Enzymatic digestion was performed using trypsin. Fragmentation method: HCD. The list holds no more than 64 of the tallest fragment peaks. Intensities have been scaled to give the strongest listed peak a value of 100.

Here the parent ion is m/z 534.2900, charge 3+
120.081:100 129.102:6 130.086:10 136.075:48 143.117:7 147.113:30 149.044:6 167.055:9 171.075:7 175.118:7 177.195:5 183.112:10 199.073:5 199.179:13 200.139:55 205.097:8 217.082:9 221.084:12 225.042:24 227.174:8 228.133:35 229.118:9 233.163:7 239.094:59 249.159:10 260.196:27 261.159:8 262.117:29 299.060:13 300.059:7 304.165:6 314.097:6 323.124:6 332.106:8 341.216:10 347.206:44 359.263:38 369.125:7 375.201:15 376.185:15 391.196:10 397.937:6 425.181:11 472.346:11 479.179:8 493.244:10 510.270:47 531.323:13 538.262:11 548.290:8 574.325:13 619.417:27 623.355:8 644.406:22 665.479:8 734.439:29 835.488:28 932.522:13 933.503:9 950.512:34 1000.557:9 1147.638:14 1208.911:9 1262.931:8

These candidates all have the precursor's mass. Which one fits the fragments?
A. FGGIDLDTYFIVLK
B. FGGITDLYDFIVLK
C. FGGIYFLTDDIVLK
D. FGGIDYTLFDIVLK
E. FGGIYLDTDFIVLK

Final answer: E, FGGIYLDTDFIVLK. Series b and y, matched ions: 8 for A, 9 for B, 8 for C, 8 for D and 12 for E.

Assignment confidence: confident, 99%
Identified fragments: F immonium = 120.081, y1-H2O = 129.102, y1-NH3 = 130.086, Y immonium = 136.075, y1 = 147.113, b2 = 205.097, int. DT = 217.082, int. GGI = 228.133, int. LD = 229.118, int. FI-CO = 233.163, y2 = 260.196, int. FI = 261.159, b3 = 262.117, int. DTD-H2O = 314.097, int. DTD = 332.106, a4 = 347.206, y3 = 359.263, b4 = 375.201, int. DFI = 376.185, int. GGIY = 391.196, y4 = 472.346, a5 = 510.270, b5 = 538.262, y5 = 619.417, y6 = 734.439, y7 = 835.488, y8 = 950.512